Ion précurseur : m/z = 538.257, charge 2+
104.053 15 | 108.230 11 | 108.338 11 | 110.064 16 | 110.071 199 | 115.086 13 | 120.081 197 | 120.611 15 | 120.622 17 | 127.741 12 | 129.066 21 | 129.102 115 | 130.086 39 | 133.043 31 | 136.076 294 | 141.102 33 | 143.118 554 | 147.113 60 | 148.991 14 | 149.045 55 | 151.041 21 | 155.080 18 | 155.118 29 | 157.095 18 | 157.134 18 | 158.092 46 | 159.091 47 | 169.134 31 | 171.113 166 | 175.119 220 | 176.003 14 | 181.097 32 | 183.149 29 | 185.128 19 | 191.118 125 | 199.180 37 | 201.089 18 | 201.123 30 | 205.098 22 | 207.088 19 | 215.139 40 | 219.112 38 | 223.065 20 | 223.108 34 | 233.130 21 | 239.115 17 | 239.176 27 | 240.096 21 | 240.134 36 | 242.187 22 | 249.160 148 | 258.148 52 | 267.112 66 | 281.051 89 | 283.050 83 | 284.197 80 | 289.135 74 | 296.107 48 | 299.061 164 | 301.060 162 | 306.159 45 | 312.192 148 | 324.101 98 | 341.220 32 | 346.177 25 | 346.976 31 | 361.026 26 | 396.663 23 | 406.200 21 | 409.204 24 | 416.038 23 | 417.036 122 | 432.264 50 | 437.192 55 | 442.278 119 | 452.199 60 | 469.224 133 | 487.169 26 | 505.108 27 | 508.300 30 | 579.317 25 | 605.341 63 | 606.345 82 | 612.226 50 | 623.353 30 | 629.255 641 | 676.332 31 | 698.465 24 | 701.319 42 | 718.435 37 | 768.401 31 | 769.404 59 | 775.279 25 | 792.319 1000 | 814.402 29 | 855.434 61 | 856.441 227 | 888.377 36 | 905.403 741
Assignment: GILYC(cam)YMR
Chance of being right: 0.99
Modified residues: carbamidomethylation on C5
Calculated mass: 1074.4991 Da
Order not fixed by the main ion series: G1-I2
Fragment annotation:
* 104.053 = imm(M)
* 133.043 = imm(C(cam))
* 136.076 = imm(Y)
* 143.118 = a2
* 158.092 = y1-NH3
* 171.113 = b2
* 175.119 = y1
* 284.197 = b3
* 289.135 = y2-NH3
* 296.107 = internal YC(cam)-CO
* 306.159 = y2
* 324.101 = internal YC(cam)
* 396.663 = y5 2+
* 452.199 = y3-NH3
* 469.224 = y3
* 487.169 = internal YC(cam)Y
* 612.226 = y4-NH3
* 629.255 = y4
* 792.319 = y5
* 888.377 = y6-NH3
* 905.403 = y6

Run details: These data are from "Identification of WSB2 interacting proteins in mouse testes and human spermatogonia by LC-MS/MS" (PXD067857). Organisms in this study: Homo sapiens and Mus musculus. The sample: material: testis lysate; treatment: anti-WSB2 pull-down. The proteins had been digested by trypsin. MS/MS acquired on Orbitrap Fusion Lumos. The peak lists were processed by MaxQuant, which moves fragments of known charge to their 1+ m/z.